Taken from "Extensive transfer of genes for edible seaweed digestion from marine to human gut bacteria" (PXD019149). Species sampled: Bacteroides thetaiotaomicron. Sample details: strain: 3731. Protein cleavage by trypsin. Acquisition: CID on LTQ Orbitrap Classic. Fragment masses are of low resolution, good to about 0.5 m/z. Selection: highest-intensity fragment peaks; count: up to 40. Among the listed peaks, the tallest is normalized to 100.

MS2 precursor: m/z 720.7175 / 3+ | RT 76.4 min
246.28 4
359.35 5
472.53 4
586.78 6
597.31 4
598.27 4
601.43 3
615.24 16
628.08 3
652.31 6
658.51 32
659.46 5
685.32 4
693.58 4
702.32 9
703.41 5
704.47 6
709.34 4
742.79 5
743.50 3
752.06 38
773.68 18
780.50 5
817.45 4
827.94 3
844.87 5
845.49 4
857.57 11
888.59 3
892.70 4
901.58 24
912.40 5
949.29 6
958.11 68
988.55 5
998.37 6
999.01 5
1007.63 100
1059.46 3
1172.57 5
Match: ADNNSLSPIFLMQAGEILVK
Estimated confidence: very high, 99%
Close rivals: none
Molecular formula: C96H158N24O30S | Calculated monoisotopic mass: 2159.1296 Da | Precursor error: +0.5 ppm | Backbone bonds with an ion: 12 of 19 | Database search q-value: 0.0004 | Precursor neutral mass: 2159.131 Da | Order taken from the database: A1-L6, P8-I9, Q13-A14
Peak identities: 246.28 -> y2, 359.35 -> y3, 601.43 -> y5, 658.51 -> y6, 857.57 -> y8, 988.55 -> y9, 773.68 -> y14^2+, 615.24 -> b6, 702.32 -> b7, 912.40 -> b9, 1059.46 -> b10, 1172.57 -> b11, 586.78 -> b11^2+, 652.31 -> b12^2+, 752.06 -> b14^2+, 780.50 -> b15^2+, 844.87 -> b16^2+, 901.58 -> b17^2+, 958.11 -> b18^2+, 1007.63 -> b19^2+, 597.31 -> b6-H2O, 598.27 -> b6-NH3, 685.32 -> b7-NH3, 659.46 -> y6 M+1, 703.41 -> b7 M+1